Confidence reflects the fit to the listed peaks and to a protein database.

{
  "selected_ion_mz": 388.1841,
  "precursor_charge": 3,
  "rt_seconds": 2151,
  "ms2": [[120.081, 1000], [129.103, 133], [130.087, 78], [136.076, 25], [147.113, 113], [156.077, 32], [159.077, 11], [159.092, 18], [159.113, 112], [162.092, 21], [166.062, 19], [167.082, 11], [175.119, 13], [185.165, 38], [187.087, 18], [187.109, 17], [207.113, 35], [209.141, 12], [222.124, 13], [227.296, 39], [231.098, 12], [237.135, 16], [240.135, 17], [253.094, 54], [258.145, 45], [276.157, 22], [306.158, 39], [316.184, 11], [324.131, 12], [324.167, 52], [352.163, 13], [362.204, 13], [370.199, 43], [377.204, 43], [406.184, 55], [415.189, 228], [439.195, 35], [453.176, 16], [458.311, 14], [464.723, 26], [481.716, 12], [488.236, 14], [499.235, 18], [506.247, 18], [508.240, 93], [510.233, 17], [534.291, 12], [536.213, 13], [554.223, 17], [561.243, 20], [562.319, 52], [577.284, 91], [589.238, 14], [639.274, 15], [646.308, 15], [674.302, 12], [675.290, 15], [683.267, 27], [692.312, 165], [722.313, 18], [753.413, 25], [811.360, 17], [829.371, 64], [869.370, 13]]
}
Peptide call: FSVHN[Deamidated]AETEK
How sure: 99%
PTMs: deamidation on N5
Formula: C50H75N13O19
Monoisotopic mass: 1161.5302 Da
Matched intensity: 81%
Cleavages seen: 9 of 9
Observed mass: 1161.530 Da
Residues whose order the peaks leave open: none
Ions assigned: 147.113 -> y1, 276.157 -> y2, 377.204 -> y3, 506.247 -> y4, 577.284 -> y5, 692.312 -> y6, 829.371 -> y7, 415.189 -> y7²⁺, 464.723 -> y8²⁺, 508.240 -> y9²⁺, 129.103 -> y1-H2O, 130.087 -> y1-NH3, 258.145 -> y2-H2O, 488.236 -> y4-H2O, 674.302 -> y6-H2O, 675.290 -> y6-NH3, 811.360 -> y7-H2O, 406.184 -> y7-H2O²⁺, 499.235 -> y9-H2O²⁺, 207.113 -> a2, 159.113 -> internal SV-CO, 187.109 -> internal SV, 209.141 -> internal VH-CO, 231.098 -> internal ET, 237.135 -> internal VH, 253.094 -> internal HN[Deamidated], 306.158 -> internal SVH-H2O, 324.131 -> internal HN[Deamidated]A, 324.167 -> internal SVH, 352.163 -> internal VHN[Deamidated], 439.195 -> internal SVHN[Deamidated], 453.176 -> internal HN[Deamidated]AE, 120.081 -> imm(F)

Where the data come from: The sample was taken from Arabidopsis thaliana. Proteins were proteolysed with trypsin. Which instrument and fragmentation? Orbitrap Exploris 480 and HCD.